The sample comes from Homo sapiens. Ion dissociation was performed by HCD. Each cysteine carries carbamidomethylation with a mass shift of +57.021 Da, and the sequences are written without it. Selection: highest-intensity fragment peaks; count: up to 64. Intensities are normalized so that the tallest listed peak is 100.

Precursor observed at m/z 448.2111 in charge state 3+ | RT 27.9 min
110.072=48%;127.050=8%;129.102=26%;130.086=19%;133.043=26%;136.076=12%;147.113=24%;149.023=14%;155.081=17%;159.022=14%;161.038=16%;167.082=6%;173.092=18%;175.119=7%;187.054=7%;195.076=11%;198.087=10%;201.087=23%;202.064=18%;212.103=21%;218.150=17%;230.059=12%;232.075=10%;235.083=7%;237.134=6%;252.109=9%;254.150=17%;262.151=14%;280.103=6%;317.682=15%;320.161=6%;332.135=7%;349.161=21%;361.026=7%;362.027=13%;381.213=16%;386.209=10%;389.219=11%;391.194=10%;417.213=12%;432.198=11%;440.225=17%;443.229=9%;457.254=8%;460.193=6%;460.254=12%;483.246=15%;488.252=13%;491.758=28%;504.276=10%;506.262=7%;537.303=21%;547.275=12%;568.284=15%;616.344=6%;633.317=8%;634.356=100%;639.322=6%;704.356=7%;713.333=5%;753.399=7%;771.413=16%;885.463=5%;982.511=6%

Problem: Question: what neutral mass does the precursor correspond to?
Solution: Multiplying (m/z − 1.00728) by 3 gives a neutral mass of 1341.611 Da.

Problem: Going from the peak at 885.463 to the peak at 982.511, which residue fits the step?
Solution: The separation is 97.048, consistent with proline (P) at residue mass 97.053.

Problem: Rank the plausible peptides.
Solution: CAEPNHPGVYAK
Match confidence: almost certain

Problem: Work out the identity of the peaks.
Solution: H immonium 110.072 | y1-H2O 129.102 | y1-NH3 130.086 | a1 133.043 | Y immonium 136.076 | y1 147.113 | internal PG 155.081 | internal AE-CO 173.092 | internal AE 201.087 | internal PN 212.103 | y2 218.150 | b2 232.075 | internal NH 252.109 | internal PGV 254.150 | y6^2 317.682 | internal GVY 320.161 | internal PNH 349.161 | y3 381.213 | y7^2 386.209 | internal PGVY 417.213 | y8^2 443.229 | y9-NH3^2 483.246 | internal PGVYA 488.252 | y9^2 491.758 | y5 537.303 | y10-H2O^2 547.275 | y6 634.356 | y7 771.413 | y8 885.463 | y9 982.511

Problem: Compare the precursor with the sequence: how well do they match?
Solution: The m/z should be 448.2118 in theory, so the error is -1.6 ppm.

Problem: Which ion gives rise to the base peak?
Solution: What appears at m/z 634.356 is y6, namely the last 6 residues (PGVYAK), charge 1+.

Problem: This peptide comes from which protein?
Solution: Transmembrane protease serine 5 (TMPRSS5, Q9H3S3), residues 429 to 440.

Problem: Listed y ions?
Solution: y1, y2, y3, y5, y6, y7, y8 and y9.